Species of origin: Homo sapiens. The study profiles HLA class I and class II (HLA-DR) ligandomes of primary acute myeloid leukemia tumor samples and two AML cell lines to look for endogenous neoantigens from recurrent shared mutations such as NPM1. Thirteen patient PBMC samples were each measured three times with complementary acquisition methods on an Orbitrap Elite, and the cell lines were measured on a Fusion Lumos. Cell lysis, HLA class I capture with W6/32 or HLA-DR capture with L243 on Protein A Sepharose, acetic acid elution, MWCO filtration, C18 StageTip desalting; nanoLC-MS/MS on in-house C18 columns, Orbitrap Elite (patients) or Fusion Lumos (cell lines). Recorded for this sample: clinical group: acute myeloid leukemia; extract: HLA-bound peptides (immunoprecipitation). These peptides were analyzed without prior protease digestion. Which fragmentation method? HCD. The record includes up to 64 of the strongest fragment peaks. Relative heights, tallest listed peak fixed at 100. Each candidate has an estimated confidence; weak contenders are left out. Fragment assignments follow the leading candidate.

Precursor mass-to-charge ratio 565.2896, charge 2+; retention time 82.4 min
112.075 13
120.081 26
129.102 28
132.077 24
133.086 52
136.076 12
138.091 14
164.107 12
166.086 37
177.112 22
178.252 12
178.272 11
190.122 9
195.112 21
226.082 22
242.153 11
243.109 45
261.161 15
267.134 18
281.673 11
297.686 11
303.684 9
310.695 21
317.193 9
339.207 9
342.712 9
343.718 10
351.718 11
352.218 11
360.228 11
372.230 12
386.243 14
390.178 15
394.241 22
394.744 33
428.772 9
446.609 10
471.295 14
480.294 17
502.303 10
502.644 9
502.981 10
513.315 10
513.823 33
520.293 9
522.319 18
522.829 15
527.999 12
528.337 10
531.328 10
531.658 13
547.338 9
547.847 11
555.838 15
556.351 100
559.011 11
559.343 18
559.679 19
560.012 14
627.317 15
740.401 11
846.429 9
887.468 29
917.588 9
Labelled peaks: 120.08 (Imm-F) | 166.09 (y1) | 226.08 (b2-NH3) | 243.11 (b2) | 267.13 (y2) | 390.18 (b3) | 520.29 (internal FLKM) | 627.32 (y5) | 740.40 (y6) | 887.47 (y7)
Putative peptide: NQFLKMTTF (99%)
Modified residues: none
Elemental formula: C52H80N12O14S
Intensity explained: 21%
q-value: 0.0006
From protein: Mis18-binding protein 1 (MIS18BP1, Q6P0N0)
Measured neutral mass: 1128.565 Da
Order taken from the database: N1-Q2, K5-T7